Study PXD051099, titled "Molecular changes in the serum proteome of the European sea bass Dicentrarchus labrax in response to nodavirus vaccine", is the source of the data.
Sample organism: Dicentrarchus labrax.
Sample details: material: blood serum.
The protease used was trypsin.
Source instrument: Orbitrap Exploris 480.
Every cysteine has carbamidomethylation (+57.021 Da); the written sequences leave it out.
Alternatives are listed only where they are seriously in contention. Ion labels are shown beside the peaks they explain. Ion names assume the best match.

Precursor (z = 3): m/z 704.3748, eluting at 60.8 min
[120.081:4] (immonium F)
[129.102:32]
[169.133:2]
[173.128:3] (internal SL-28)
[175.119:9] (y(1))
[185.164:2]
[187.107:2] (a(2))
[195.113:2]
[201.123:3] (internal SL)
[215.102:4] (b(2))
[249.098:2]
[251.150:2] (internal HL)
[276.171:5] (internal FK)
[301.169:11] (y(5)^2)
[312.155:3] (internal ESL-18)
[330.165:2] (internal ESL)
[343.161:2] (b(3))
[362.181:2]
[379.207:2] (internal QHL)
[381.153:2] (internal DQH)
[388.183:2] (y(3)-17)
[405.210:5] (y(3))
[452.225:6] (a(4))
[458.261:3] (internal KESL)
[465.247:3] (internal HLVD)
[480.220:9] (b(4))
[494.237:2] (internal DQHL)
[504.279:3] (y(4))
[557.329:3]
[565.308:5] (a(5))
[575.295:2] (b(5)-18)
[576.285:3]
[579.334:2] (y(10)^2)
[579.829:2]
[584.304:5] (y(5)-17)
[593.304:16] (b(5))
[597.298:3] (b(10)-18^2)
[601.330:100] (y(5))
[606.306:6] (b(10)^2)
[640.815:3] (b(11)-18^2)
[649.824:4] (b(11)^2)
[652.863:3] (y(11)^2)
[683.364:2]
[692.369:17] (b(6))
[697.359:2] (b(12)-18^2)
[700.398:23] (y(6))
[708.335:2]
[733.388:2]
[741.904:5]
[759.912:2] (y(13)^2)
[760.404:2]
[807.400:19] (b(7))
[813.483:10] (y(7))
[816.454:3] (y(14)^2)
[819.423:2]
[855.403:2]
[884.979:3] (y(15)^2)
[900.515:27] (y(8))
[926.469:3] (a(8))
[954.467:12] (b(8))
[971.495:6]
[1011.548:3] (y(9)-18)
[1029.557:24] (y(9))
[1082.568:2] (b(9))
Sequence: VDQHLVDFKESLVPVTER
Assignment confidence: secure
Calculated mass: 2110.1059 Da; Error: -1.6 ppm; Share of listed intensity explained: 84%; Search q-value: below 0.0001; Protein match: Apolipoprotein A-IV (A0A8C4DD04); Position in protein: 220-237; Neutral mass: 2110.103 Da; Order taken from the database: V1-D2, T16-E17